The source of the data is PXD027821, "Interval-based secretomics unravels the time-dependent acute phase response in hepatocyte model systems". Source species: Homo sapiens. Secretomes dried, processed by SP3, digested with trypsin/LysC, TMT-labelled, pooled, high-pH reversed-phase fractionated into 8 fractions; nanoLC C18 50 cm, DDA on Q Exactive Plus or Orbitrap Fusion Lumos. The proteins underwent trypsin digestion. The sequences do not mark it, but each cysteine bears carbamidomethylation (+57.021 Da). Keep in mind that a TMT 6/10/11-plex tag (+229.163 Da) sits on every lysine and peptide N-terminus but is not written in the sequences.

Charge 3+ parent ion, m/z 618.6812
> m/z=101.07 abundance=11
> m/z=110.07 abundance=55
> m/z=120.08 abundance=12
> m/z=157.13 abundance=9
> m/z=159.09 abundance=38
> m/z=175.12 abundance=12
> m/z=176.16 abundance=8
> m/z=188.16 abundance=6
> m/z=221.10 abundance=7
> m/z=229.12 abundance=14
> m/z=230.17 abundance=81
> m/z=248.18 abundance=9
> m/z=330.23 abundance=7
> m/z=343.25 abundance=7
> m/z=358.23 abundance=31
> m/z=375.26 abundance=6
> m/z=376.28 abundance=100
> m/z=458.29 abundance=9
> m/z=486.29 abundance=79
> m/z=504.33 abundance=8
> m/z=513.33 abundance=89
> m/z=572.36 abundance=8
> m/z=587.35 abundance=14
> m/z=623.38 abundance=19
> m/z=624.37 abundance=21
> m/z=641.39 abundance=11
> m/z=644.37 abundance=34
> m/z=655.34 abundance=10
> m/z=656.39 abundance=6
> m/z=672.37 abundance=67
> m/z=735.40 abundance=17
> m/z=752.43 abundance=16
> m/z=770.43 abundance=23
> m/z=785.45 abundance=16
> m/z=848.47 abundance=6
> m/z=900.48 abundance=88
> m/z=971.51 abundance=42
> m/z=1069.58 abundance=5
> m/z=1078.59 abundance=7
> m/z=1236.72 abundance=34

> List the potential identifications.
  QQWIDAIEQHK (prob. 99%)

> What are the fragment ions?
376.28: y1, 513.33: y2, 900.48: b5, 230.17: whole tag, 486.29: b2, 672.37: b3, 110.07: imm. H, 971.51: b6, 159.09: imm. W, 644.37: a3, 358.23: b1, 770.43: y4, 624.37: y3-NH3, 623.38: y3-H2O, 752.43: y4-H2O, 785.45: b4, 229.12: int(ID), 101.07: imm. Q, 641.39: y3, 655.34: b3-NH3, 458.29: a2, 330.23: a1, 1069.58: y7

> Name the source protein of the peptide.
Ceramide transfer protein (CERT1, Q9Y5P4), residues 106 to 116.

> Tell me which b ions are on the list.
b1, b2, b3, b4, b5 and b6.

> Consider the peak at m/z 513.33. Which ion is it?
Ion: y2. m/z: 513.33. Corresponds to the last 2 residues (HK), charge 1+.